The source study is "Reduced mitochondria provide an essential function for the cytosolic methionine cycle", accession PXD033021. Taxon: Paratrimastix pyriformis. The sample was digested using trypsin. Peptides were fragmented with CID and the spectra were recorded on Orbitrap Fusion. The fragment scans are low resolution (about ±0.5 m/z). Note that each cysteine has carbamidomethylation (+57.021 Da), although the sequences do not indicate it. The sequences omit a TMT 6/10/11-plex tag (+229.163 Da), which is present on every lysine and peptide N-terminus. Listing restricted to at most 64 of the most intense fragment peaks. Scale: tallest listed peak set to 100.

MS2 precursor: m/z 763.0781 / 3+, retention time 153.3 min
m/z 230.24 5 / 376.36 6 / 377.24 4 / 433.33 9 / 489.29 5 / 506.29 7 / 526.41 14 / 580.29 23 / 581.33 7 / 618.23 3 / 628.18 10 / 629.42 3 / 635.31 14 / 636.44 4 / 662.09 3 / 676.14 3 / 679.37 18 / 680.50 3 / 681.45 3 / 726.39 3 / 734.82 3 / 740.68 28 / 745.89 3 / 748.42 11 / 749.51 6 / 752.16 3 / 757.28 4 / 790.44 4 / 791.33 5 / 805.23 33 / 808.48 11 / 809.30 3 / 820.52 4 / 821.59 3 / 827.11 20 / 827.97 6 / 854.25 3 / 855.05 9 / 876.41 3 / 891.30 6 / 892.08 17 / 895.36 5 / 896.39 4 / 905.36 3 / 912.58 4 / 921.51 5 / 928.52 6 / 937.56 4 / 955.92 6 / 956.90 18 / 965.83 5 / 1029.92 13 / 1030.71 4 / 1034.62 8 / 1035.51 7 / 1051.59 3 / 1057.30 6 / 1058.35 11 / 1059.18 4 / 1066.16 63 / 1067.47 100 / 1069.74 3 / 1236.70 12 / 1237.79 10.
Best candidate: FEELFRPAMEEVFGK
Confidence: confident
Modifications: only the fixed ones; Monoisotopic mass: 2286.2124 Da; Error: +0.0 ppm; Protein's organism: Paratrimastix pyriformis; Measured neutral mass: 2286.212 Da
Fragment ions:
376.36 → y1 +K
433.33 → y2 +G
580.29 → y3 +F
679.37 → y4 +V
808.48 → y5 +E
937.56 → y6 +E
1236.70 → y9 +PAM
827.11 → y12++ +LFR
506.29 → b2 +FE
635.31 → b3 +E
748.42 → b4 +L
1051.59 → b6 +FR
740.68 → b10++
805.23 → b11++ +E
956.90 → b14++ +VFG
790.44 → y5-H2O
1034.62 → b6-NH3
526.41 → b6++ or y7-NH3++
581.33 → y3 M+1
636.44 → b3 M+1
680.50 → y4 M+1
749.51 → b4 M+1
809.30 → y5 M+1
1035.51 → b6-NH3 M+1
1237.79 → y9 M+1